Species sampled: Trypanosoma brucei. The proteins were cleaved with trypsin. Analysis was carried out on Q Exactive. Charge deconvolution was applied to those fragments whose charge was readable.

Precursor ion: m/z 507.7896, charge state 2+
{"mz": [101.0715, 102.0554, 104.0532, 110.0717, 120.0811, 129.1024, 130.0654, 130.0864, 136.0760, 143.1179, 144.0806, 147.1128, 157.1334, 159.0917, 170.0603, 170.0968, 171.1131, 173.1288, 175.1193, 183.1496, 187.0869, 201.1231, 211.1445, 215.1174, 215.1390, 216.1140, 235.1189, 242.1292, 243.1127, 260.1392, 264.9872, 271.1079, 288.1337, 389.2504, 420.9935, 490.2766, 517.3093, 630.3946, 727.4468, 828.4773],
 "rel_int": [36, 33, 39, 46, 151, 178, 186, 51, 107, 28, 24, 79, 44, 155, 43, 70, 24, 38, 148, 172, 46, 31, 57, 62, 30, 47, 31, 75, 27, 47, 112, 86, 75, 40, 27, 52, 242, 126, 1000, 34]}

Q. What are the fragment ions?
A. y1 = 175.1193, y3 = 389.2504, y4 = 517.3093, y5 = 630.3946, y6 = 727.4468, b2 = 288.1337, a2 = 260.1392, internal-PI-CO = 183.1496, internal-PI = 211.1445, internal-TI = 215.1390, Q immonium = 101.0715, W immonium = 159.0917

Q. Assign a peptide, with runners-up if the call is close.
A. WTPIQTIR (99%)

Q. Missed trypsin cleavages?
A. None.

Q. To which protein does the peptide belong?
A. Ubiquitin-conjugating enzyme E2, putative (Tb11.01.5790, Q382B7), residues 106 to 113.

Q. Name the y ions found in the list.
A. y1, y3, y4, y5 and y6.